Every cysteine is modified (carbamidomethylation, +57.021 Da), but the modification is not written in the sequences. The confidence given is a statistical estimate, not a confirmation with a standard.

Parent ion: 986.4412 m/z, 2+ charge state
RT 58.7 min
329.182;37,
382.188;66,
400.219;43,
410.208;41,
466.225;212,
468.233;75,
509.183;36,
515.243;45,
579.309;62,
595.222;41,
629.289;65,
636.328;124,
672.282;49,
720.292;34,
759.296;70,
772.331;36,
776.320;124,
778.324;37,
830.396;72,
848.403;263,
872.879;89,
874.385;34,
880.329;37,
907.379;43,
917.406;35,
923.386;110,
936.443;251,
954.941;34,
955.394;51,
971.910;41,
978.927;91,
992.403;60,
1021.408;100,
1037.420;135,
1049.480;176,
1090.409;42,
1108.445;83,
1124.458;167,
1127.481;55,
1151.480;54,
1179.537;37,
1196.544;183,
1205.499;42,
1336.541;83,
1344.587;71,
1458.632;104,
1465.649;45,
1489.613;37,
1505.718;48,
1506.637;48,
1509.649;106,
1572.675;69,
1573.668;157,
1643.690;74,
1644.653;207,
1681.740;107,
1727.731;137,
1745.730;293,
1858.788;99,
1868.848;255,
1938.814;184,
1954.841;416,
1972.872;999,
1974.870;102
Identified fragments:
466.225 → y4
579.309 → y5 +I
636.328 → y6 +G
848.403 → y8 +PD
468.233 → y9^2+ +S
1049.480 → y10 +N
1196.544 → y11 +F
1572.675 → y14 +DNM[Oxidation]
1643.690 → y15 +A
872.879 → y16^2+ +T
329.182 → b3 +NIT
400.219 → b4 +A
515.243 → b5 +D
629.289 → b6 +N
776.320 → b7 +M[Oxidation]
923.386 → b8 +F
1037.420 → b9 +N
1124.458 → b10 +S
1336.541 → b12 +PD
1506.637 → b14 +GI
830.396 → y8-18
1179.537 → y11-17
778.324 → y14-17^2+
1727.731 → y16-17
759.296 → b7-17
1489.613 → b14-17
Best candidate: NITADNM[Oxidation]FNSPDGIGFDK (prob. 99%)
Mods: oxidation on M7
Formula: C84H126N22O31S
Monoisotopic mass: 1970.8680 Da
Error: -0.1 ppm
Cleavages seen: 12 of 17
Measured neutral mass: 1970.868 Da
Residues the ladder does not order: N1-I2, P11-D12, G15-K18

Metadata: The proteins had been digested by trypsin. Mass spectrometer: timsTOF Pro.